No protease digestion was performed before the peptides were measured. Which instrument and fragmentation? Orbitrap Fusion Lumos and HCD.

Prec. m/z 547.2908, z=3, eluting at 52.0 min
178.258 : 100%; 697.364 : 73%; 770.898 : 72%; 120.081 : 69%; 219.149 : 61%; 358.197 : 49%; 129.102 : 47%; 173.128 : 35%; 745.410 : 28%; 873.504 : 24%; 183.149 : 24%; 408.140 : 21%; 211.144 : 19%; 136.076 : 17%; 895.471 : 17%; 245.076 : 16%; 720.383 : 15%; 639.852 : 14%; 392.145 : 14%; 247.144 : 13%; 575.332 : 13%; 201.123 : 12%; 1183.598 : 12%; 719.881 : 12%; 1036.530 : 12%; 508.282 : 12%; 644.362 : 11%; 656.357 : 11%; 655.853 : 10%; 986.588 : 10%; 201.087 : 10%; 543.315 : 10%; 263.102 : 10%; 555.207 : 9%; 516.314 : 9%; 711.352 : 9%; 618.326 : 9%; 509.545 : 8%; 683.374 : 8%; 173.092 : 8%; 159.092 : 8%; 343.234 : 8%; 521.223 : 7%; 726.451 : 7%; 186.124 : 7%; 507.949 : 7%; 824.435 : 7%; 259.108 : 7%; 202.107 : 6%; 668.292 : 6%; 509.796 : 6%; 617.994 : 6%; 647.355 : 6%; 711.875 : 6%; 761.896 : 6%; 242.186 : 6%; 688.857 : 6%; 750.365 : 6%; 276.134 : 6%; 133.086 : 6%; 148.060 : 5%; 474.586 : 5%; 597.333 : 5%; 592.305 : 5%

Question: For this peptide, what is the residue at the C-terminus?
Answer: Glutamate (E)

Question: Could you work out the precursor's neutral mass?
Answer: 1638.851 Da = 3 × (m/z − 1.00728).

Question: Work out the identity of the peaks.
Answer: imm(F) at 120.081 | imm(Y) at 136.076 | y1 at 148.060 | PI-CO internal at 183.149 | GK internal at 186.124 | PI internal at 211.144 | a2 at 219.149 | LK internal at 242.186 | DE internal at 245.076 | b2 at 247.144 | FD internal at 263.102 | LKT internal at 343.234 | y3 at 358.197 | FDE internal at 392.145 | DEY internal at 408.140 | DEYL internal at 521.223 | y5 at 543.315 | FDEY internal at 555.207 | y10++ at 575.332 | y11++ at 639.852 | y6 at 644.362 | y12-NH3++ at 688.857 | y12++ at 697.364 | y7 at 745.410 | y13-H2O++ at 761.896 | y13++ at 770.898 | y8 at 873.504 | y9 at 986.588

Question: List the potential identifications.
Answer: VFDEYLKTTGKPIE
Estimated probability: 0.99

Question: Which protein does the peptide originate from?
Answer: Annexin A6 (ANXA6, P08133), residues 214 to 227.

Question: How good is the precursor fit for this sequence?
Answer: Theoretical m/z = 547.2908, thus error = 0.0 ppm.

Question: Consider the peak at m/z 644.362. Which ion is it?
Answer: At m/z 644.362 the ion is y6, which denotes the last 6 residues (TGKPIE), charge 1+.

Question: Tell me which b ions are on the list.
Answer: b2.